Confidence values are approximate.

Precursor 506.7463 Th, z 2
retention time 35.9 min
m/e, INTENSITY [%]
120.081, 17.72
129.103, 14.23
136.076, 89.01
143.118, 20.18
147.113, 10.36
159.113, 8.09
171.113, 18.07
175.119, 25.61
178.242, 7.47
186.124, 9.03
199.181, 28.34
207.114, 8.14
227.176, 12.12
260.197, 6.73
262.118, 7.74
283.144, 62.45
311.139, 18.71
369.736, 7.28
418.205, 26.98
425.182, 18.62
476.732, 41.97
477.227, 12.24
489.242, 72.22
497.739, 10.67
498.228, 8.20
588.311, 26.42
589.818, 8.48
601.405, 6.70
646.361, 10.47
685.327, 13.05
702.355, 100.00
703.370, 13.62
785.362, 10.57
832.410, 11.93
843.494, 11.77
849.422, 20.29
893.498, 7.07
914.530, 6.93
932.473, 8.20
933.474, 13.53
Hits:
1. YFNVAGADR - almost certain
Molecular formula: C45H65N13O14; Calculated mass: 1011.4774 Da; Precursor error: +0.6 ppm; Intensity explained: 67%; Cleavages seen: 6 of 8; Order not fixed by the main ion series: G6-D8
What each peak is: y1 +R 175.119, y4 +GAD 418.205, y5 +A 489.242, y6 +V 588.311, y7 +N 702.355, y8 +F 849.422, b2 +YF 311.139, b3 +N 425.182, y7-NH3 685.327, a2 283.144, p-H2O++ 497.739, p-NH3++ 498.228, int(VA-CO) 143.118, int(VA) 171.113, int(FN) 262.118, immonium F 120.081, immonium Y 136.076

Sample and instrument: The material is from Moorella thermoacetica ATCC 39073. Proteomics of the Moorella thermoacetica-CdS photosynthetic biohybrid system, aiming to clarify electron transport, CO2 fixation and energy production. Conditions of this sample: strain: ATCC 39073. Peptides were produced with trypsin as the protease. Fragmentation: HCD; instrument: Orbitrap Fusion Lumos.